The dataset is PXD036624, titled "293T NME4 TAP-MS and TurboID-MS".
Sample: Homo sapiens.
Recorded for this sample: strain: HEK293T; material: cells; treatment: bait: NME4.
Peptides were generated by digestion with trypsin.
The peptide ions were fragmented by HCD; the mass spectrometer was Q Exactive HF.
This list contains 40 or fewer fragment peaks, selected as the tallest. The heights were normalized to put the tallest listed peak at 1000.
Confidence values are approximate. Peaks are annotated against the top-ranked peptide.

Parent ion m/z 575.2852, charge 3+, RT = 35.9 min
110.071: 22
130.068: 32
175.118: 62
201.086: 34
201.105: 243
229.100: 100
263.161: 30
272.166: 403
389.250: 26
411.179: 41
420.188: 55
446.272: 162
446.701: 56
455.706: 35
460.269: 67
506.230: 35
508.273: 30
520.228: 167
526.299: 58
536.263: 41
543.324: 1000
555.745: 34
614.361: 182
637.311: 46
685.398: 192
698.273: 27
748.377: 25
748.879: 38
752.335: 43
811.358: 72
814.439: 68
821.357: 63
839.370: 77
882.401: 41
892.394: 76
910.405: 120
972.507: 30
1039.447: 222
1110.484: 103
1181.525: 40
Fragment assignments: 175.118 y1, 389.250 y3, 446.272 y4, 543.324 y5, 272.166 y5 2+, 614.361 y6, 685.398 y7, 814.439 y8, 972.507 y10, 748.377 y15 2+, 229.100 b2, 536.263 b5, 637.311 b6, 752.335 b7, 839.370 b8, 420.188 b8 2+, 910.405 b9, 455.706 b9 2+, 1039.447 b10, 520.228 b10 2+, 1110.484 b11, 555.745 b11 2+, 1181.525 b12, 526.299 y5-NH3, 263.161 y5-H2O 2+, 821.357 b8-H2O, 411.179 b8-H2O 2+, 892.394 b9-H2O, 446.701 b9-H2O 2+, 201.105 a2, 201.086 AE internal, 110.071 imm H, 748.879 y15 2+ M+1
Candidates, best first: {"(+26.02)-AMIGHTDSAEAAPGTIR": "strong, 85%"}
Modified residues: an acetaldehyde adduct on the N-terminus | Theoretical neutral mass: 1722.8359 Da | Backbone bonds with an ion: 12 of 16 | From protein: Nucleoside diphosphate kinase, mitochondrial (NME4, O00746) | Location: 122-138 | Residues the ladder does not order: A1-M2, I3-H5, T15-I16